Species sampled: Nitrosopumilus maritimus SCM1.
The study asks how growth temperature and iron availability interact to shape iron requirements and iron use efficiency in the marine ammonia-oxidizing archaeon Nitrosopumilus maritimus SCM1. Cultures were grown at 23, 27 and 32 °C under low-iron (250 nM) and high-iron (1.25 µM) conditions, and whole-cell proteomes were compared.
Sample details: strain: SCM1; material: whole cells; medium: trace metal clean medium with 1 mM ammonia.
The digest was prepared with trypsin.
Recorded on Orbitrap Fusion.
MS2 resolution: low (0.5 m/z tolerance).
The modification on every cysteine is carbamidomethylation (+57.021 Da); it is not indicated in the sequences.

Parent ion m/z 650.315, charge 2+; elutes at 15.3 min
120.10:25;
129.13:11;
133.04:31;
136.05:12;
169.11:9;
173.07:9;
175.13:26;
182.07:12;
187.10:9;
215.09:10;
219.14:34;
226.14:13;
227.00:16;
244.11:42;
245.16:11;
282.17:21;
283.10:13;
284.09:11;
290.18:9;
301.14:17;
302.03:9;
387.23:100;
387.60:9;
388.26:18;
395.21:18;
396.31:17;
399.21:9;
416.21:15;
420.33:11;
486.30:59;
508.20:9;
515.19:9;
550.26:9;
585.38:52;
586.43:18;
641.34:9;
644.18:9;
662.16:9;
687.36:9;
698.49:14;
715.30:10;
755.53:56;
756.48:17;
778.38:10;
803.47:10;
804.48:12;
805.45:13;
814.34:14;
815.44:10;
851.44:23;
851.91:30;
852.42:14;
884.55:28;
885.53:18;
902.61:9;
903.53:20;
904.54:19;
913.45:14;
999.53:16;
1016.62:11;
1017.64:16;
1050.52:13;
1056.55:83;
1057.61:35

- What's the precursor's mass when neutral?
  1298.615 Da, from (m/z − 1.00728) × 2.

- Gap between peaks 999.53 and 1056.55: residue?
  The gap equals 57.02 and corresponds to glycine (G), which has a residue mass of 57.02.

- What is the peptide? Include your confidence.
  DQGDEGLVVPDR
Confidence in the match: 99%
Could also be: none in contention

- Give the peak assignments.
  387.23 = y3+; 1056.55 = y10+; 486.30 = y4+; 755.53 = y7+; 585.38 = y5+; 244.11 = b2+; 1057.61 = y10+ iso1; 884.55 = y8+; 175.13 = y1+; 885.53 = y8+ iso1; 586.43 = y5+ iso1; 301.14 = b3+; 756.48 = y7+ iso1; 227.00 = b2-NH3+; 999.53 = y9+; 416.21 = b4+; 913.45 = b9+; 814.34 = b8+; 698.49 = y6+; 226.14 = b2-H2O+; 715.30 = b7+; 641.34 = p-H2O++; 399.21 = b4-NH3+; 290.18 = y2+; 687.36 = a7+